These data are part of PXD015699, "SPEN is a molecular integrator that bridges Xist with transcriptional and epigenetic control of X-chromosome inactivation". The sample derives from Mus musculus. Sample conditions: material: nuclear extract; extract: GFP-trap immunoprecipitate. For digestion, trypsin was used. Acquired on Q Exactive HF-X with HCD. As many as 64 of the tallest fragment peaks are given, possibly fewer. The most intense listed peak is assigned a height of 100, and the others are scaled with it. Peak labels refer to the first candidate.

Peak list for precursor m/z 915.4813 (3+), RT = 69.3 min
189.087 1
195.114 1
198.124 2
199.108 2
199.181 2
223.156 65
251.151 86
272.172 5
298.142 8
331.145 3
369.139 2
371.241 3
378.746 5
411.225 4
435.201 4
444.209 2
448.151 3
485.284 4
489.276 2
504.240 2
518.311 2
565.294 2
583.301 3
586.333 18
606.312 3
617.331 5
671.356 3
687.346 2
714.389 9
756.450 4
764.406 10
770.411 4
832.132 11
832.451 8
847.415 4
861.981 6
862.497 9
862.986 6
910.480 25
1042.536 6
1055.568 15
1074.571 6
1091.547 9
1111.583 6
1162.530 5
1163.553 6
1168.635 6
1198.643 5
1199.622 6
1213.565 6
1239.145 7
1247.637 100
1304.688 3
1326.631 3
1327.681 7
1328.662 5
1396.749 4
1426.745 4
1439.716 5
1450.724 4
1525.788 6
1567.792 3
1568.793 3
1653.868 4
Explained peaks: 489.276 (y4); 617.331 (y6); 764.406 (y7); 1055.568 (y9); 1168.635 (y10); 1396.749 (y12); 1525.788 (y13); 1653.868 (y14); 1042.536 (y18++); 1247.637 (y22++); 251.151 (b2); 1091.547 (b10); 1239.145 (y22-NH3++); 223.156 (a2)
Interpretation: HLPAELTAEEKEDLLKYFGAQSVR
Confidence: probable, 90%
Calculated mass: 2743.4181 Da; Mass error: +1.4 ppm; Bonds covered: 10 of 23; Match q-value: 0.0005; Organism: Mus musculus; Precursor neutral mass: 2743.422 Da; Stretches of unproven order: H1-L2, P3-L6, T7-E10, D13-L14, K16-Y17, G19-A20, Q21-R24